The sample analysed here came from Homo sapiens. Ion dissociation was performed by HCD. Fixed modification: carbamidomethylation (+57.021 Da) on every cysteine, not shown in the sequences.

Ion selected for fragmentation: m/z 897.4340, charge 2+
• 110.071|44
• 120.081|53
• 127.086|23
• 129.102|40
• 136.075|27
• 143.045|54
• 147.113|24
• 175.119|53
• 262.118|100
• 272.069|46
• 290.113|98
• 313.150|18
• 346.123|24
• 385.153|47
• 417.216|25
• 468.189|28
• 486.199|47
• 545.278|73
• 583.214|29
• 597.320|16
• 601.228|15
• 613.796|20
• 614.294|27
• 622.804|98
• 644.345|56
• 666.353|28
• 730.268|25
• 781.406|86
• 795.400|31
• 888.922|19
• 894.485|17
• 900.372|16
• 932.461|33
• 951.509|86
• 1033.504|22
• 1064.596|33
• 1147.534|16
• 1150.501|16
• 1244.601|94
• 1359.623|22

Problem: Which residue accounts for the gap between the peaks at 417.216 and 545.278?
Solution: For a gap of 128.062, the match is glutamine (Q), with residue mass 128.059.

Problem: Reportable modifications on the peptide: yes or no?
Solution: Yes. Mods: cyclisation to pyroglutamate on the N-terminus.

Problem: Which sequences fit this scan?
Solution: [Gln->pyro-Glu]-QCLTDELGLHVQQNR
Estimated confidence: 99%

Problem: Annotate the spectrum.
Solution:
m/z 110.071: imm. H
m/z 175.119: y1
m/z 272.069: b2
m/z 346.123: internal TDE
m/z 385.153: b3
m/z 417.216: y3
m/z 468.189: b4-H2O
m/z 486.199: b4
m/z 545.278: y4
m/z 583.214: b5-H2O
m/z 597.320: y10(2+)
m/z 601.228: b5
m/z 644.345: y5
m/z 730.268: b6
m/z 781.406: y6
m/z 888.922: precursor-NH3(2+)
m/z 894.485: y7
m/z 900.372: b8
m/z 951.509: y8
m/z 1064.596: y9
m/z 1150.501: b10
m/z 1359.623: b12-H2O

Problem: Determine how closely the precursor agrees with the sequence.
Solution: The calculated m/z comes out at 897.4336, for an error of +0.5 ppm.